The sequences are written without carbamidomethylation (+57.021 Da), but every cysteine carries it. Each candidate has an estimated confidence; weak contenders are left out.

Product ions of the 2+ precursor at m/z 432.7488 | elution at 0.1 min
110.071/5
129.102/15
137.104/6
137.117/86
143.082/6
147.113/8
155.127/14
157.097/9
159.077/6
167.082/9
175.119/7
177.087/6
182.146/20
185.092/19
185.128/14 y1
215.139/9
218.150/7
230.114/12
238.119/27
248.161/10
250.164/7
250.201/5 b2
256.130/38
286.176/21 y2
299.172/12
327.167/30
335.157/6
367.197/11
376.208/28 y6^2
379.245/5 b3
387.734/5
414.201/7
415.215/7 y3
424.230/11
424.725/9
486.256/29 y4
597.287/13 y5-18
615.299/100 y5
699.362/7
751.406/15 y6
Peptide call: LK[Label:13C(6)15N(2)]EAETR[Label:13C(6)15N(4)] [high]
PTMs: a heavy SILAC label on K2 and a heavy SILAC label on R7
Chemical formula: C23[13C]12H63N5[15N]6O13
Error: -0.1 ppm
Bonds covered: 6 of 6
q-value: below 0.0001
Neutral mass: 863.483 Da

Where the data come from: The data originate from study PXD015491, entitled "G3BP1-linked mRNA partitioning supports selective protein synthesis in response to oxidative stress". The specimen is from Homo sapiens. Conditions of this sample: strain: PC-3; material: cells; extract: streptavidin pull-down of APEX-biotinylated proteins; silac mix: light empty-vector APEX control and heavy APEX-G3BP1. The proteins underwent trypsin digestion. MS instrument: Orbitrap Fusion Lumos | fragmentation: HCD.